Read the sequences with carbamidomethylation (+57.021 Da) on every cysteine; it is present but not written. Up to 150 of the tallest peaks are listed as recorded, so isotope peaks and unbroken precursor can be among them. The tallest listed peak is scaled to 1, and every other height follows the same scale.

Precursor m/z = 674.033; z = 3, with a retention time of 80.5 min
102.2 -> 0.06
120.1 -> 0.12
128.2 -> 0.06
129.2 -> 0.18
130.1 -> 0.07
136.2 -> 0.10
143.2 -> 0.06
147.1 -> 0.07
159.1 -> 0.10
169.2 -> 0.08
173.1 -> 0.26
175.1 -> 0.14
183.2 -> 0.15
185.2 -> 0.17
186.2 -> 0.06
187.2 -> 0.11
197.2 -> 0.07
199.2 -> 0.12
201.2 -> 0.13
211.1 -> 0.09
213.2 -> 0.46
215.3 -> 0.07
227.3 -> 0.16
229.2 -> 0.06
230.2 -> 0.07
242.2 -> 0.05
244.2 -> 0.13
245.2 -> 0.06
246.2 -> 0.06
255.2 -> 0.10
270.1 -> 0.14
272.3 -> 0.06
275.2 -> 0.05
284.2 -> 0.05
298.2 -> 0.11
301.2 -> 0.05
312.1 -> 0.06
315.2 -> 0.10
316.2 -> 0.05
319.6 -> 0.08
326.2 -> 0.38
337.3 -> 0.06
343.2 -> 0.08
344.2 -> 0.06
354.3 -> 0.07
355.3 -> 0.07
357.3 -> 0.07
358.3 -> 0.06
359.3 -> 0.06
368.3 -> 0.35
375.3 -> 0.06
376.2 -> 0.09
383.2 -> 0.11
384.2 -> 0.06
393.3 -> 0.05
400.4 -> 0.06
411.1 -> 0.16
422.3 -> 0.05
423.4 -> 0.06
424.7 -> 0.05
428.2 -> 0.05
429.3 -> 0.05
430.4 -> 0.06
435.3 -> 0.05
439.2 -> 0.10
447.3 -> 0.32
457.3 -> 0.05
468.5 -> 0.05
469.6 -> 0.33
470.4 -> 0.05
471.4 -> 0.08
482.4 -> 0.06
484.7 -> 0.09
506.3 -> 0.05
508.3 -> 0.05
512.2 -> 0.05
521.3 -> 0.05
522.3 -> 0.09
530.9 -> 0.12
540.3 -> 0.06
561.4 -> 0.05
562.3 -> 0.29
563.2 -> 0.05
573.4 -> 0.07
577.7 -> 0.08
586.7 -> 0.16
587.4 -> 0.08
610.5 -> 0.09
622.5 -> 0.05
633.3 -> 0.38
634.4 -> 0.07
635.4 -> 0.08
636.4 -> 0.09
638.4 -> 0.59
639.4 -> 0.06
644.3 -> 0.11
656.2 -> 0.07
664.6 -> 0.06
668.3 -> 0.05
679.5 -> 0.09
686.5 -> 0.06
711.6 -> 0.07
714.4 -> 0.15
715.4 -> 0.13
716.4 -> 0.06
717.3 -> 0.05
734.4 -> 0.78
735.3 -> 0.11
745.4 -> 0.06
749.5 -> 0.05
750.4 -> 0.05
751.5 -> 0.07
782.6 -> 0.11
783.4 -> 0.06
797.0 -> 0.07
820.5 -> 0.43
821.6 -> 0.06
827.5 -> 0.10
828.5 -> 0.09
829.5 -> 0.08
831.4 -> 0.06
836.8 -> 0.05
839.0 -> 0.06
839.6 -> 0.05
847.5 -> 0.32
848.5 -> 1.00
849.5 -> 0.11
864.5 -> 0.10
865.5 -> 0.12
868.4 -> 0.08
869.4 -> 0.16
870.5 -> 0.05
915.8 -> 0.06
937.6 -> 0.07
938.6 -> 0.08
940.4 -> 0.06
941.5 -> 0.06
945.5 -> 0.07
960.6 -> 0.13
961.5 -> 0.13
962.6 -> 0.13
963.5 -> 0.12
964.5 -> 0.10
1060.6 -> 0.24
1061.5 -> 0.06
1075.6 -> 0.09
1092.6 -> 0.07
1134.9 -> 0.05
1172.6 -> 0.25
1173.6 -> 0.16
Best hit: AERPALPIPDLLTADASNR
Match probability: 99%
Formula: C87H146N26O29; Matched intensity: 40%; Cleavages seen: 14 of 18; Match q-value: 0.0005; Order taken from the database: A1-E2, P4-L6, S17-N18
Peak identities:
175.1	y1
376.2	y3
447.3	y4
562.3	y5
633.3	y6
734.4	y7
847.5	y8
960.6	y9
1075.6	y10
1172.6	y11
586.7	y11 2+
201.2	b2
357.3	b3
638.4	b6
368.3	b7 2+
848.5	b8
945.5	b9
1060.6	b10
530.9	b10 2+
429.3	y4-H2O
183.2	b2-H2O
173.1	a2
820.5	a8
563.2	y5 13C
639.4	b6 13C
735.3	y7 13C
849.5	b8 13C
1061.5	b10 13C

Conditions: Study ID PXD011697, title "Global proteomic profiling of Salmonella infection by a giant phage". The sample analysed here came from Salmonella phage SPN3US. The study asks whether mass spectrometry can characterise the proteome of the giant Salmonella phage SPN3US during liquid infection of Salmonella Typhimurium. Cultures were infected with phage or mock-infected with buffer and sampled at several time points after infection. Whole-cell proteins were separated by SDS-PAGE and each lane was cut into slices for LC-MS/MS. Sample details: material: cells; medium: M9CA medium with glucose. Digestion of the proteins employed trypsin. The spectra were recorded on Orbitrap Fusion Lumos. Fragment masses are of low resolution, good to about 0.5 m/z.